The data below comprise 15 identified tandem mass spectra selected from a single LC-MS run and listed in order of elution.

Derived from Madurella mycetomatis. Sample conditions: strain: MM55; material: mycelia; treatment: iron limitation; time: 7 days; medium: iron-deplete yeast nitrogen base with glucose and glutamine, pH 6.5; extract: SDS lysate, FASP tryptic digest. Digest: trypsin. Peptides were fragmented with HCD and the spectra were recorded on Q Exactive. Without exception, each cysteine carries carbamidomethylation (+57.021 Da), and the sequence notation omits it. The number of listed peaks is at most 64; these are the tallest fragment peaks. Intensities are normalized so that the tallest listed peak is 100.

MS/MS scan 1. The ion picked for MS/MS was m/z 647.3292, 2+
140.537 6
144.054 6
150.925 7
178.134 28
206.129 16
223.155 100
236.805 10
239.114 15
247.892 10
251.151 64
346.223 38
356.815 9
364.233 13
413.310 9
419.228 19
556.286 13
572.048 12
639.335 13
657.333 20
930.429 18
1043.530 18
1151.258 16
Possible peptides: {"HLISADTHTGNK": "very likely"}
Modifications: none | Organism: Madurella mycetomatis
Matched peaks: 223.155 is a2 | 251.151 is b2 | 346.223 is b3-H2O | 657.333 is y6 | 419.228 is y4 | 930.429 is y9 | 239.114 is TH internal | 364.233 is b3 | 556.286 is y5

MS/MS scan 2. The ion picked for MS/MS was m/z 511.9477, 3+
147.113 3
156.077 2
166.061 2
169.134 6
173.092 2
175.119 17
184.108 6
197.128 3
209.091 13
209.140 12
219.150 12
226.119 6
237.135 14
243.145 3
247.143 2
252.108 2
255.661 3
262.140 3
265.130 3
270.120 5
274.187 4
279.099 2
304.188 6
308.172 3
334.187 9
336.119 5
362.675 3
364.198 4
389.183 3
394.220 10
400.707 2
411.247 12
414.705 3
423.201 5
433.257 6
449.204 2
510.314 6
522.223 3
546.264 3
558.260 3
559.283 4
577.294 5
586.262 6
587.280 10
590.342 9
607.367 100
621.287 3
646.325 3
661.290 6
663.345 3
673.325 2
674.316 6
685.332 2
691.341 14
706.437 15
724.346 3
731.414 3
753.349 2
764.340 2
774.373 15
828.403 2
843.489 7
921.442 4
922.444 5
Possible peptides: {"NKYDGIHVPVHVR": "near certain"}
Modifications: none | Organism: Madurella mycetomatis
Matched peaks: 607.367 is y5 | 175.119 is y1 | 706.437 is y6 | 691.341 is b6 | 237.135 is HV internal | 209.140 is HV-CO internal | 411.247 is y3 | 394.220 is y3-NH3 | 590.342 is y5-NH3 | 334.187 is HVP internal | 843.489 is y7 | 304.188 is y5(2+) | 226.119 is b2-NH3 | 510.314 is y4 | 674.316 is b6-NH3 | 169.134 is VP-CO internal | 433.257 is HVPV internal | 336.119 is YDG internal | 423.201 is DGIH internal | 274.187 is y2 | 308.172 is GIH internal | 663.345 is a6 | 243.145 is b2 | 197.128 is VP internal | 414.705 is b7(2+) | 389.183 is b3-NH3 | 255.661 is y4(2+) | 828.403 is b7 | 673.325 is b6-H2O | 279.099 is YD internal | 449.204 is YDGI internal

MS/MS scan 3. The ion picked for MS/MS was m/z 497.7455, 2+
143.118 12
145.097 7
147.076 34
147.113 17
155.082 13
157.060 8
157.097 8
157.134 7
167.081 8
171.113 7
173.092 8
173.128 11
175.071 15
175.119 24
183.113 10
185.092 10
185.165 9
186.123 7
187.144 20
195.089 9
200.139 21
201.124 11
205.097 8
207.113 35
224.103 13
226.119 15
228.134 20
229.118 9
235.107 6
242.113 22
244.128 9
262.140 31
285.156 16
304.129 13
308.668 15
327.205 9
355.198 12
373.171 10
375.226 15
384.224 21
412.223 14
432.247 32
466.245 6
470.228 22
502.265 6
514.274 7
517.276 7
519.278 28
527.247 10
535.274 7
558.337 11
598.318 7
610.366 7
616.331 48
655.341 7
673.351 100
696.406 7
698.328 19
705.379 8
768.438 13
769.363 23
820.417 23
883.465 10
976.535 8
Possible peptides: {"SSFGPSGLDK": "near certain"}
Modifications: none | Organism: Madurella mycetomatis
Matched peaks: 673.351 is y7 | 616.331 is y6 | 207.113 is SF-CO internal | 147.076 is a2 | 432.247 is y4 | 262.140 is y2 | 519.278 is y5 | 820.417 is y8 | 470.228 is PSGLD internal | 242.113 is GPS internal | 147.113 is y1 | 175.071 is b2 | 375.226 is y3 | 308.668 is y6(2+) | 155.082 is GP internal | 224.103 is GPS-H2O internal | 304.129 is b3-H2O | 143.118 is GL-CO internal | 355.198 is PSGL internal | 201.124 is LD-CO internal | 185.092 is PS internal | 373.171 is SGLD internal | 244.128 is y2-H2O | 229.118 is LD internal | 157.097 is PS-CO internal | 167.081 is PS-H2O internal | 157.060 is b2-H2O | 205.097 is FG internal | 655.341 is y7-H2O | 171.113 is GL internal | 598.318 is y6-H2O | 235.107 is SF internal

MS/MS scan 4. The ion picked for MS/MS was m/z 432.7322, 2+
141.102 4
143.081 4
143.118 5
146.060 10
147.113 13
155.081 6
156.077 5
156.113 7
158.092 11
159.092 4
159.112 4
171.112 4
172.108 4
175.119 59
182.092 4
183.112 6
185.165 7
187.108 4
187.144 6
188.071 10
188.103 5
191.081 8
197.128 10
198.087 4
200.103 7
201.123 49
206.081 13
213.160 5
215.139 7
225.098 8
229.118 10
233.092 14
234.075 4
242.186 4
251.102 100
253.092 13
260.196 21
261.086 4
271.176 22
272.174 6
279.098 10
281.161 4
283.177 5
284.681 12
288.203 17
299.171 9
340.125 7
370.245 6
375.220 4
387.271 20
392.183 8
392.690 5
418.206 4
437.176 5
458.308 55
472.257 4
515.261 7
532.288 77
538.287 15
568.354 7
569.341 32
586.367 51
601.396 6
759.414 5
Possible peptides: {"DYQAVIR": "near certain"}
Modifications: none | Organism: Madurella mycetomatis
Matched peaks: 251.102 is a2 | 175.119 is y1 | 458.308 is y4 | 586.367 is y5 | 569.341 is y5-NH3 | 271.176 is y2-NH3 | 387.271 is y3 | 288.203 is y2 | 158.092 is y1-NH3 | 279.098 is b2 | 299.171 is QAV internal | 200.103 is QA internal | 185.165 is VI-CO internal | 370.245 is y3-NH3 | 143.118 is AV-CO internal | 213.160 is VI internal | 375.220 is y6(2+) | 172.108 is QA-CO internal | 261.086 is b2-H2O | 171.112 is AV internal

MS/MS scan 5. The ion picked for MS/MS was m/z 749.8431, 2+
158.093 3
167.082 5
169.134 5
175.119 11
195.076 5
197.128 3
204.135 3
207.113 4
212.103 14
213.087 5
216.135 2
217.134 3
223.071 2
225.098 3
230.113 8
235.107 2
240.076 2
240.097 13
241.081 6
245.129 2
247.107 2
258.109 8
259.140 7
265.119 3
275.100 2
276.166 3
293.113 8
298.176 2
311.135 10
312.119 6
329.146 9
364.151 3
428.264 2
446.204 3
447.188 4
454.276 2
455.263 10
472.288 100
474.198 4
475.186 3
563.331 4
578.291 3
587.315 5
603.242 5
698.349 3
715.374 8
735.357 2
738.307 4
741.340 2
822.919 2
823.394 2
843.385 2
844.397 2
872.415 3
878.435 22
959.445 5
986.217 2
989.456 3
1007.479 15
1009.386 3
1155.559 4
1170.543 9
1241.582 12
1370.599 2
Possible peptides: {"QEAYEYQDPVTR": "near certain"}
Modifications: none | Organism: Madurella mycetomatis
Matched peaks: 472.288 is y4 | 878.435 is y7 | 1007.479 is y8 | 240.097 is b2-H2O | 1241.582 is y10 | 175.119 is y1 | 311.135 is b3-H2O | 455.263 is y4-NH3 | 329.146 is b3 | 1170.543 is y9 | 230.113 is a2 | 293.113 is YE internal | 258.109 is b2 | 715.374 is y6 | 259.140 is y2-NH3 | 312.119 is b3-NH3 | 241.081 is b2-NH3 | 169.134 is PV-CO internal | 213.087 is DP internal | 603.242 is b5-H2O | 587.315 is y5 | 207.113 is AY-CO internal | 474.198 is b4-H2O | 265.119 is YE-CO internal | 158.093 is y1-NH3 | 197.128 is PV internal | 698.349 is y6-NH3 | 364.151 is EAY internal | 276.166 is y2 | 1009.386 is b8-H2O | 475.186 is b4-NH3 | 298.176 is PVT internal | 235.107 is AY internal | 454.276 is y4-H2O

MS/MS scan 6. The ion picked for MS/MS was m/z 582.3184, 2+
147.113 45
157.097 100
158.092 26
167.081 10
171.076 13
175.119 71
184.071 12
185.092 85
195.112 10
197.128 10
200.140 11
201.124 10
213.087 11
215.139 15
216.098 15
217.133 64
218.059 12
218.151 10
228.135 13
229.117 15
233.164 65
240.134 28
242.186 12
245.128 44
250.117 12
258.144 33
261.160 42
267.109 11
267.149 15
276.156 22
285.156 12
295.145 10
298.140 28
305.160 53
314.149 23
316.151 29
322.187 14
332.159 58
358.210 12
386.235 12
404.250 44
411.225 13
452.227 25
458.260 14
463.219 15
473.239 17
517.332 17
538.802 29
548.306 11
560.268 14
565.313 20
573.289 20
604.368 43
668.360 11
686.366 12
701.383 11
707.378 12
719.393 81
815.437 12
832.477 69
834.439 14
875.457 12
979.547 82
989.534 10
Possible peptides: {"SPFLDSLKEK": "near certain"}
Modifications: none | Organism: Madurella mycetomatis
Matched peaks: 157.097 is a2 | 185.092 is b2 | 979.547 is y8 | 719.393 is y6 | 832.477 is y7 | 233.164 is FL-CO internal | 217.133 is PF-CO internal | 332.159 is b3 | 147.113 is y1 | 245.128 is PF internal | 404.250 is y3 | 604.368 is y5 | 261.160 is FL internal | 258.144 is y2-H2O | 538.802 is y9(2+) | 316.151 is LDS internal | 298.140 is LDS-H2O internal | 314.149 is b3-H2O | 276.156 is y2 | 473.239 is PFLD internal | 517.332 is y4 | 229.117 is LD internal | 463.219 is FLDS internal | 458.260 is SLKE internal | 560.268 is b5 | 242.186 is LK internal | 358.210 is PFL internal | 386.235 is y3-H2O | 701.383 is y6-H2O | 201.124 is SL internal | 167.081 is b2-H2O

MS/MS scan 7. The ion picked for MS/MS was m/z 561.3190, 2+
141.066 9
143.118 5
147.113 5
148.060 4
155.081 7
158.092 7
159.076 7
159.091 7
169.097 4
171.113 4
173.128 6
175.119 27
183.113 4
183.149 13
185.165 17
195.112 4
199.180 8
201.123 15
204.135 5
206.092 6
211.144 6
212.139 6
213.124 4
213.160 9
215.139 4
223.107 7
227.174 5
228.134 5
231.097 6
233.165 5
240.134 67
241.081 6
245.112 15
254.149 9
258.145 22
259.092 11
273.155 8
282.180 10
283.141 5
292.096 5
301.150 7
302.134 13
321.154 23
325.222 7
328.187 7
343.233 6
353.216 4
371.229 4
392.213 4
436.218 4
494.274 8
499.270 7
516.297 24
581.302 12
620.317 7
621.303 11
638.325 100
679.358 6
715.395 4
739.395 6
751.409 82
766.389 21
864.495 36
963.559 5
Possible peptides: {"GTVILGSGVYR": "near certain"}
Modifications: none | Organism: Madurella mycetomatis
Matched peaks: 638.325 is y6 | 751.409 is y7 | 240.134 is b3-H2O | 864.495 is y8 | 175.119 is y1 | 321.154 is y2-NH3 | 258.145 is b3 | 185.165 is VI-CO internal | 201.123 is TV internal | 581.302 is y5 | 621.303 is y6-NH3 | 213.160 is VI internal | 141.066 is b2-H2O | 199.180 is IL-CO internal | 494.274 is y4 | 158.092 is y1-NH3 | 301.150 is GSGV internal | 620.317 is y6-H2O | 159.076 is b2 | 343.233 is a4 | 173.128 is TV-CO internal | 227.174 is IL internal | 143.118 is LG-CO internal | 963.559 is y9 | 371.229 is b4 | 171.113 is LG internal | 353.216 is b4-H2O | 183.113 is TV-H2O internal

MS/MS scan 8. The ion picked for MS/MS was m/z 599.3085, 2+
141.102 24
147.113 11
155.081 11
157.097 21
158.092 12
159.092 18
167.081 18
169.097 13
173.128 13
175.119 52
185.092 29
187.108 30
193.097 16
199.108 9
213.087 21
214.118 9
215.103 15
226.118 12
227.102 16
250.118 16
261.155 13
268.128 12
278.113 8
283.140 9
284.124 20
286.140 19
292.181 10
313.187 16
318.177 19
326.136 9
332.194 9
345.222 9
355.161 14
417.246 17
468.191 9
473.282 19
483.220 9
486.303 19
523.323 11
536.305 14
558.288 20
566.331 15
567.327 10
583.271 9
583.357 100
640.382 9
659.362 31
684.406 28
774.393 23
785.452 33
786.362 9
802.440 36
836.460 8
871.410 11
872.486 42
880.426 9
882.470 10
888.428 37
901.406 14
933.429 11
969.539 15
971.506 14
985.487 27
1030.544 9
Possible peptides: {"[+42.0106]-ADPSTTPPLTR": "near certain"}
Modifications: acetylation on the N-terminus | Organism: Madurella mycetomatis
Matched peaks: 583.357 is y5 | 175.119 is y1 | 872.486 is y8 | 785.452 is y7 | 684.406 is y6 | 486.303 is y4 | 286.140 is PST internal | 969.539 is y9 | 566.331 is y5-NH3 | 268.128 is PST-H2O internal | 158.092 is y1-NH3 | 292.181 is y5(2+) | 326.136 is b3

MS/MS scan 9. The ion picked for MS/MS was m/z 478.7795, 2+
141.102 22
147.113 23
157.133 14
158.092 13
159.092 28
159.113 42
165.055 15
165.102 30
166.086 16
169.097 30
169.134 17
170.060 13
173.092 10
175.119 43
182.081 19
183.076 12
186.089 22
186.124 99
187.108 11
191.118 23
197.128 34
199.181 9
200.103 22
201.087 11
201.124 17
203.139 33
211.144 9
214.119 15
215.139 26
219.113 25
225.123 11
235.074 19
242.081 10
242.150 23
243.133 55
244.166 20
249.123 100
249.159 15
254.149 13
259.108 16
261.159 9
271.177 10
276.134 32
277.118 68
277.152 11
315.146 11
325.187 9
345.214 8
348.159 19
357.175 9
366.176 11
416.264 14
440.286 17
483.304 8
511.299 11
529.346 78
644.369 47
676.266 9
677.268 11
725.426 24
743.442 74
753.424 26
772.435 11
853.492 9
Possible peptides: {"NVVDLQLR": "very likely"}
Modifications: none | Organism: Madurella mycetomatis
Matched peaks: 186.124 is a2 | 529.346 is y4 | 743.442 is y6 | 644.369 is y5 | 175.119 is y1 | 725.426 is y6-H2O | 214.119 is b2 | 416.264 is y3 | 158.092 is y1-NH3 | 271.177 is y2-NH3 | 357.175 is DLQ internal

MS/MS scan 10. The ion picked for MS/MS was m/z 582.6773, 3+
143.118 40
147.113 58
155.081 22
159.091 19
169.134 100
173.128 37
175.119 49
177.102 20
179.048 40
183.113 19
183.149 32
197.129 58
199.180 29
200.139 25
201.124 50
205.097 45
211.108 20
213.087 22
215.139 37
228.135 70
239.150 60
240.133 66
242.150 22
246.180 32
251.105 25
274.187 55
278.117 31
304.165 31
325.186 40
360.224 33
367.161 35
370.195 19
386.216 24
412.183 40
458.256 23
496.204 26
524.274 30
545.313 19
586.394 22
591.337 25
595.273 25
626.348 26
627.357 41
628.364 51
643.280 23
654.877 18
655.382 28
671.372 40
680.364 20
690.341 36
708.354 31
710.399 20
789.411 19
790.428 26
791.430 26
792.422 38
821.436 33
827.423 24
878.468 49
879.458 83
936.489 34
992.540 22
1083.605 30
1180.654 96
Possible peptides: {"IPVQKPGPDEVLINVK": "very likely"}
Modifications: none | Organism: Madurella mycetomatis
Matched peaks: 1180.654 is y11 | 147.113 is y1 | 628.364 is b12-H2O(2+) | 360.224 is y3 | 246.180 is y2 | 183.149 is a2 | 1083.605 is y10 | 655.382 is y12(2+) 13C | 458.256 is b9-NH3(2+) | 586.394 is y5 | 710.399 is y13-NH3(2+) | 654.877 is y12(2+)

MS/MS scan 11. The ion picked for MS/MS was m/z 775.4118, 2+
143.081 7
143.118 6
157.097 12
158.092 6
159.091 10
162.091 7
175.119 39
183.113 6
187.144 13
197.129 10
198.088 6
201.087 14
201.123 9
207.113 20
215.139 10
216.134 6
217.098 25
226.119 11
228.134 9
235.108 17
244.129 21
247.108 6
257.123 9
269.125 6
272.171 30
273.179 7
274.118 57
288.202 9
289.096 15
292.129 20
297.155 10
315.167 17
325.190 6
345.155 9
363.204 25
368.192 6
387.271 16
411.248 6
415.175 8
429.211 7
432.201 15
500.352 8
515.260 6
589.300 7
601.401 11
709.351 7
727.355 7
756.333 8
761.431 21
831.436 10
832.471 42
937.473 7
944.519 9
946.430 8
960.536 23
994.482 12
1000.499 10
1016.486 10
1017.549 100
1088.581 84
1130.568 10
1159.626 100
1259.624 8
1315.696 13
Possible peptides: {"FSGVAAGQACTIVLR": "near certain"}
Modifications: only the fixed ones | Organism: Madurella mycetomatis
Matched peaks: 1017.549 is y9 | 1159.626 is y11 | 1088.581 is y10 | 274.118 is b3-H2O | 832.471 is y7 | 175.119 is y1 | 217.098 is b2-H2O | 960.536 is y8 | 761.431 is y6 | 244.129 is SGV internal | 292.129 is b3 | 207.113 is a2 | 315.167 is SGVA internal | 235.108 is b2 | 387.271 is y3 | 1315.696 is y13 | 187.144 is TI-CO internal | 157.097 is GV internal | 601.401 is y5 | 226.119 is SGV-H2O internal | 197.129 is TI-H2O internal | 215.139 is TI internal | 288.202 is y2 | 257.123 is AGQ internal | 228.134 is GVA internal | 500.352 is y4 | 143.081 is AA internal | 158.092 is y1-NH3 | 515.260 is b6-H2O

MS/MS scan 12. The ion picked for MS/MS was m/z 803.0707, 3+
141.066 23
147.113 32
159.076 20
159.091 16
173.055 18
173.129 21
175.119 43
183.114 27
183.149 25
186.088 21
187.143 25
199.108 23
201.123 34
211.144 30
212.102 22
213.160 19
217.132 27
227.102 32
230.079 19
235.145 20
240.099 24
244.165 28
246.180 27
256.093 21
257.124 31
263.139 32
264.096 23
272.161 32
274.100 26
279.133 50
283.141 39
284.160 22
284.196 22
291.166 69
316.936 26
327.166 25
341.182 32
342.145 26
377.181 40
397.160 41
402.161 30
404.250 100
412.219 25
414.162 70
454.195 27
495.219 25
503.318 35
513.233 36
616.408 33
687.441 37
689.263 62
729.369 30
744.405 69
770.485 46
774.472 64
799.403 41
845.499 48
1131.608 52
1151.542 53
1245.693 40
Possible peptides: {"DGTGTVTAANSSTLNDGASALVLGSK": "very likely"}
Modifications: none | Organism: Madurella mycetomatis
Matched peaks: 404.250 is y4 | 414.162 is b5-H2O | 291.166 is y3 | 774.472 is y8 | 1131.608 is y12 | 687.441 is y7 | 513.233 is b6-H2O | 503.318 is y5 | 616.408 is y6 | 147.113 is y1 | 272.161 is VTA internal | 257.124 is AAN internal | 274.100 is b3 | 284.196 is ALV internal | 256.093 is b3-H2O | 173.055 is b2

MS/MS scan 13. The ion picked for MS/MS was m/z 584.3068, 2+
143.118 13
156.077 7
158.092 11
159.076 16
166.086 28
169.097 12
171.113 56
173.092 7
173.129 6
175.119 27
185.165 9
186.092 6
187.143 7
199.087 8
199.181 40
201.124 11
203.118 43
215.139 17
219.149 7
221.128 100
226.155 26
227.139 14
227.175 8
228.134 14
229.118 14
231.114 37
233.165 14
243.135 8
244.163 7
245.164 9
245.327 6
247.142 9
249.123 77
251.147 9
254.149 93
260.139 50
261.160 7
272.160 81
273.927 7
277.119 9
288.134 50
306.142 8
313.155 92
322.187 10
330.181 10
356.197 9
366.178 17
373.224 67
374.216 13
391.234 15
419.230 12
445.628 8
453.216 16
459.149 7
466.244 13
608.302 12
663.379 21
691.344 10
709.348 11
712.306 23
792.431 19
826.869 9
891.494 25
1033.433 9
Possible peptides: {"EFVEEIVFR": "very likely"}
Modifications: none | Organism: Madurella mycetomatis
Matched peaks: 249.123 is a2 | 175.119 is y1 | 891.494 is y7 | 663.379 is y5 | 792.431 is y6 | 158.092 is y1-NH3 | 322.187 is y2 | 277.119 is b2

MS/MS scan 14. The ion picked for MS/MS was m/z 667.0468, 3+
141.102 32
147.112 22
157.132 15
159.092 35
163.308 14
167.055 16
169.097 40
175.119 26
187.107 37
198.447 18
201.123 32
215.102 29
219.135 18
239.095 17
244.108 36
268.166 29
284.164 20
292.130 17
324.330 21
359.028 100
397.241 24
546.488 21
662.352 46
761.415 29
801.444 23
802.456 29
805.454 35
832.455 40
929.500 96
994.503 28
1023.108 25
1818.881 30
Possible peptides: {"EFKPSVLIGVPAVWETVK": "very likely"}
Modifications: none | Organism: Madurella mycetomatis
Matched peaks: 929.500 is y8 | 662.352 is y5 | 832.455 is y7 | 159.092 is imm W | 268.166 is VPA internal | 761.415 is y6 | 397.241 is PSVL internal | 801.444 is b7 | 147.112 is y1

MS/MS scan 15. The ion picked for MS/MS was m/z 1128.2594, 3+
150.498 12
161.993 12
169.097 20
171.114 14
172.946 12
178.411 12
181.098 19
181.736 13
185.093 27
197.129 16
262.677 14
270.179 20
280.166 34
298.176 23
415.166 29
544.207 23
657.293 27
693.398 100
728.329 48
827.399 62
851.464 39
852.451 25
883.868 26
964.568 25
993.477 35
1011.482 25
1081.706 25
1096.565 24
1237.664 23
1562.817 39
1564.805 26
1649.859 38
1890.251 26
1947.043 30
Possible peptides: {"VPAMDELAPSLIAQPTVSPLQEMLSAPSSFKK": "very likely"}
Modifications: none
Matched peaks: 693.398 is y6 | 827.399 is b8 | 851.464 is y8 | 1562.817 is y14 | 1649.859 is y15 | 993.477 is b10-H2O | 280.166 is PSL-H2O internal | 1947.043 is y18 | 415.166 is PAMD internal | 657.293 is PAMDEL internal | 185.093 is PS internal | 1011.482 is b10 | 544.207 is PAMDE internal | 298.176 is PSL internal | 1237.664 is b12 | 169.097 is PA internal | 197.129 is b2